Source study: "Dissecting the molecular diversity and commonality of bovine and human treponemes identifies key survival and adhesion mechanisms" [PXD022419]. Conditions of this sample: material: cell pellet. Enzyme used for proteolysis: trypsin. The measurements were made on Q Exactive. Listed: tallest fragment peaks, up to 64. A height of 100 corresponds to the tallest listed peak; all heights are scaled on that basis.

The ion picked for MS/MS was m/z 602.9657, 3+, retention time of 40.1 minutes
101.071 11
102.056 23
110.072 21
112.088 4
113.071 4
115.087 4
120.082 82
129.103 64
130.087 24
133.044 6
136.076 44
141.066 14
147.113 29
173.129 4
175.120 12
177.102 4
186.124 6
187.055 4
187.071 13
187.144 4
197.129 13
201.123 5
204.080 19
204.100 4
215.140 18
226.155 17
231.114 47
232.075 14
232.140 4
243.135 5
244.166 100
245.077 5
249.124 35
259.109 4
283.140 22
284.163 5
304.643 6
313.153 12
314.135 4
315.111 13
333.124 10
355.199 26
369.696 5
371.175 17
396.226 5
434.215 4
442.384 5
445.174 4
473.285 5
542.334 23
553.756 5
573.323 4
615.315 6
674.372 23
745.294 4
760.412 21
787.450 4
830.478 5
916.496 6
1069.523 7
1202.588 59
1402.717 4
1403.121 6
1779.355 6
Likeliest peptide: EFADENGKEITSIEPK (0.90)
Chemical formula: C78H123N19O30
Precursor error: +3.8 ppm
Intensity explained: 45%
Bonds covered: 6 of 15
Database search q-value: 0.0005
Protein: Fused response regulator of ato opeon, in two-component system with AtoS: response regulator sigma54 interaction protein (atoC, A0A0B7GZQ0)
Protein positions: 331-346
Order not shown by the fragments: E1-K8, S12-E14
Ions assigned:
* 102.056 = a1
* 120.082 = imm F
* 129.103 = y1-H2O
* 130.087 = y1-NH3
* 147.113 = y1
* 226.155 = y2-H2O
* 244.166 = y2
* 249.124 = a2
* 259.109 = b2-H2O
* 355.199 = y3-H2O
* 445.174 = b4-H2O
* 573.323 = y5
* 674.372 = y6
* 787.450 = y7
* 916.496 = y8